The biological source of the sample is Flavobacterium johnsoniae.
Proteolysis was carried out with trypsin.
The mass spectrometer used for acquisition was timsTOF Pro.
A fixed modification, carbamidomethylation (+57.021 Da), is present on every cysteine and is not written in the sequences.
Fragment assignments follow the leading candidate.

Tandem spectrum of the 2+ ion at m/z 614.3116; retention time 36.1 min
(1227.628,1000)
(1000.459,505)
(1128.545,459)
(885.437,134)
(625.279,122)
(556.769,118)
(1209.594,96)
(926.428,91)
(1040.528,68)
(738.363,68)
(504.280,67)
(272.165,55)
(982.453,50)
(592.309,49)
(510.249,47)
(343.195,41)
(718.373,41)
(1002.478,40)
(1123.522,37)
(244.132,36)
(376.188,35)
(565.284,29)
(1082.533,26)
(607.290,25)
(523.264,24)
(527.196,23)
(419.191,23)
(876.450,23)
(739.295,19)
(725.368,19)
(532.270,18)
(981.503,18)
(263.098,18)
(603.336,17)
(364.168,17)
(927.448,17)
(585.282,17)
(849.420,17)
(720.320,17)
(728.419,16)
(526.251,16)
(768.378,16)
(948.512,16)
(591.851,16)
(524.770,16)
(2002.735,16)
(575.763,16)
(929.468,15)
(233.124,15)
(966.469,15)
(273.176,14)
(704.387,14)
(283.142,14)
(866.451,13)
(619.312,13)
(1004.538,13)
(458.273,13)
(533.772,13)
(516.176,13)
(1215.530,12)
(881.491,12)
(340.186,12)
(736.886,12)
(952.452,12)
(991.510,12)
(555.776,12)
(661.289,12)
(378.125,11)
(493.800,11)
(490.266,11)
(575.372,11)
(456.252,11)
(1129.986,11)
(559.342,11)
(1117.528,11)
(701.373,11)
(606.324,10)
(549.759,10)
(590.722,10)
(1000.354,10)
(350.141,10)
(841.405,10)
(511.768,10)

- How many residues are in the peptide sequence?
  Number of residues: 10.

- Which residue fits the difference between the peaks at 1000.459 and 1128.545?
  For a gap of 128.086, the match is lysine (K), with residue mass 128.095.

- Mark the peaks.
  1000.459 = y8, 1128.545 = y9, 885.437 = y7, 625.279 = y5, 738.363 = y6, 504.280 = internal KDFL, 982.453 = y8-18, 510.249 = y4, 343.195 = b3, 718.373 = b6, 244.132 = y2-18, 555.776 = y9-18^2, 490.266 = b4

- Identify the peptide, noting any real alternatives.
  VKDFLDFTDK [90%]

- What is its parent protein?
  Translocation and assembly module TamB C-terminal domain-containing protein (Fjoh_4592, A5FB26), residues 229 to 238.

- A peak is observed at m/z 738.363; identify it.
  Peak at m/z 738.363, assigned y6: the last 6 residues (LDFTDK), charge 1+.